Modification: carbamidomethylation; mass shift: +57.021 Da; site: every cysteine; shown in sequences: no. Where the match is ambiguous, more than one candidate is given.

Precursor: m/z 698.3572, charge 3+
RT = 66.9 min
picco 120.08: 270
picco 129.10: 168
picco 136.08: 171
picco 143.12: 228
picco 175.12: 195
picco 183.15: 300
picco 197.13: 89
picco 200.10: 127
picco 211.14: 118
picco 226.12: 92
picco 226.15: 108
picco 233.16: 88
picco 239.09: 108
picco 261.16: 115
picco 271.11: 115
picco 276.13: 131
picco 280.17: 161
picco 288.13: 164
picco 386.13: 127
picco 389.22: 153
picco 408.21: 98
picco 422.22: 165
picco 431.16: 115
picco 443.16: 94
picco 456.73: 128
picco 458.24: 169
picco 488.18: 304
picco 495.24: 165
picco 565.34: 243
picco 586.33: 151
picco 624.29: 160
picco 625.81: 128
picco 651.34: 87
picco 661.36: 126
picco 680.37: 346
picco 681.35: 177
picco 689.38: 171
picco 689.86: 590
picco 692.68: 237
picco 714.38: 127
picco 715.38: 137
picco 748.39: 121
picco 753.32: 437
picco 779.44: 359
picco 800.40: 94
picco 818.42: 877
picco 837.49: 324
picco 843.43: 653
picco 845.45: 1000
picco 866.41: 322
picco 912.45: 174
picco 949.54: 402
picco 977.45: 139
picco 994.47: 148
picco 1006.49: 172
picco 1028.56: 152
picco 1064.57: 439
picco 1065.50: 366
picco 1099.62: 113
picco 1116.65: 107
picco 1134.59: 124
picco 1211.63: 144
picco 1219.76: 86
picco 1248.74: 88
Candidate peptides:
  KASTSTLEPIAQIEESSSSK (confidence 99%)
Mods: none
Theoretical neutral mass: 2092.0536 Da
Error: -1.8 ppm
Intensity explained: 32%
Backbone bonds with an ion: 10 of 19
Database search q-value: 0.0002
Precursor neutral mass: 2092.050 Da
Order not shown by the fragments: K1-L7, S17-K20
Annotated peaks:
picco 120.08: 270 "unassigned"
picco 129.10: 168 "y1-H2O"
picco 136.08: 171 "unassigned"
picco 143.12: 228 "unassigned"
picco 175.12: 195 "unassigned"
picco 183.15: 300 "unassigned"
picco 197.13: 89 "unassigned"
picco 200.10: 127 "unassigned"
picco 211.14: 118 "unassigned"
picco 226.12: 92 "unassigned"
picco 226.15: 108 "unassigned"
picco 233.16: 88 "unassigned"
picco 239.09: 108 "unassigned"
picco 261.16: 115 "unassigned"
picco 271.11: 115 "unassigned"
picco 276.13: 131 "unassigned"
picco 280.17: 161 "unassigned"
picco 288.13: 164 "unassigned"
picco 386.13: 127 "unassigned"
picco 389.22: 153 "unassigned"
picco 408.21: 98 "y4"
picco 422.22: 165 "unassigned"
picco 431.16: 115 "unassigned"
picco 443.16: 94 "unassigned"
picco 456.73: 128 "unassigned"
picco 458.24: 169 "b9²⁺"
picco 488.18: 304 "unassigned"
picco 495.24: 165 "y5"
picco 565.34: 243 "unassigned"
picco 586.33: 151 "unassigned"
picco 624.29: 160 "y6"
picco 625.81: 128 "unassigned"
picco 651.34: 87 "unassigned"
picco 661.36: 126 "unassigned"
picco 680.37: 346 "unassigned"
picco 681.35: 177 "unassigned"
picco 689.38: 171 "b7"
picco 689.86: 590 "unassigned"
picco 692.68: 237 "p-NH3³⁺"
picco 714.38: 127 "unassigned"
picco 715.38: 137 "unassigned"
picco 748.39: 121 "unassigned"
picco 753.32: 437 "y7"
picco 779.44: 359 "unassigned"
picco 800.40: 94 "b8-H2O"
picco 818.42: 877 "b8"
picco 837.49: 324 "unassigned"
picco 843.43: 653 "b16²⁺"
picco 845.45: 1000 "unassigned"
picco 866.41: 322 "y8"
picco 912.45: 174 "unassigned"
picco 949.54: 402 "unassigned"
picco 977.45: 139 "y9-NH3"
picco 994.47: 148 "y9"
picco 1006.49: 172 "unassigned"
picco 1028.56: 152 "b10"
picco 1064.57: 439 "unassigned"
picco 1065.50: 366 "y10"
picco 1099.62: 113 "unassigned"
picco 1116.65: 107 "unassigned"
picco 1134.59: 124 "unassigned"
picco 1211.63: 144 "unassigned"
picco 1219.76: 86 "unassigned"
picco 1248.74: 88 "unassigned"

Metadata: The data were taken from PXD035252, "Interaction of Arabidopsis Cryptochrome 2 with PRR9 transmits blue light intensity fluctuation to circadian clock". Sample source (organism): Arabidopsis thaliana. Experimental condition: genotype: PRR9:PRR9-GFP transgenic; material: seedlings; treatment: blue light 40 µmol m-2 s-1; time: 5 h blue light from ZT0 (ZT5); medium: MS medium with 3% sucrose; extract: GFP-Trap immunoprecipitation of PRR9-GFP, on-bead trypsin digest. Protease: trypsin. Run on Orbitrap Fusion Lumos, fragmented with HCD.